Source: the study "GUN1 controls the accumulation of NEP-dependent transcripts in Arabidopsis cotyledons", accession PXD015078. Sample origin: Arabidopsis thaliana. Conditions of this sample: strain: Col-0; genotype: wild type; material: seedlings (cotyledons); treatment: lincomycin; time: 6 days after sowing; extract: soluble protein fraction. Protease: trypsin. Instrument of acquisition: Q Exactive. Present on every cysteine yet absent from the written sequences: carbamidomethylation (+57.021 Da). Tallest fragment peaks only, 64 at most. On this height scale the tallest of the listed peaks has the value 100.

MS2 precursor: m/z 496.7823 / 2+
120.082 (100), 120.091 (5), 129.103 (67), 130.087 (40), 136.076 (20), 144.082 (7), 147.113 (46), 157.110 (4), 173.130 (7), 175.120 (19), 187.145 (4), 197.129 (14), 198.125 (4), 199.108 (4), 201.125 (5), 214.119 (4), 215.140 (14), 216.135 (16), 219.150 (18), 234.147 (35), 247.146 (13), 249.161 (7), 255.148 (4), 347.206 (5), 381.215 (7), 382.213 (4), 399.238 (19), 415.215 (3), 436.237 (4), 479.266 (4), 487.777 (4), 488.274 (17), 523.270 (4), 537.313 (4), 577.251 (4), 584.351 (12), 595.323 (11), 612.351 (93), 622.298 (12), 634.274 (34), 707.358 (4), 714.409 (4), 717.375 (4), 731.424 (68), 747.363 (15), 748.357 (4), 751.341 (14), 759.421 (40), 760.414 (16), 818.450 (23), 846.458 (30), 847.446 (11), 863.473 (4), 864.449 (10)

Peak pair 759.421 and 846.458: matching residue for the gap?
Taking the difference yields 87.037, in agreement with serine (S), residue mass 87.032.

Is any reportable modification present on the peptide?
Nope.

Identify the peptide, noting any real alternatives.
RLEVNFSK
Confidence: 95%
Next best: none close

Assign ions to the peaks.
147.113 y1, 234.147 y2, 381.215 y3, 399.238 b3, 612.351 b5, 759.421 b6, 846.458 b7, 129.103 y1-H2O, 130.087 y1-NH3, 216.135 y2-H2O, 818.450 y7-H2O, 382.213 b3-NH3, 595.323 b5-NH3, 415.215 b7-NH3²⁺, 731.424 a6, 487.777 precursor-H2O²⁺, 488.274 precursor-NH3²⁺, 214.119 int VN, 120.082 imm F

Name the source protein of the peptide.
Polypyrimidine tract-binding protein homolog 3 (At1g43190, Q6ICX4), residues 311 to 318; number of other genes with the same peptide: 4.

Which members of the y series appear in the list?
y1, y2 and y3.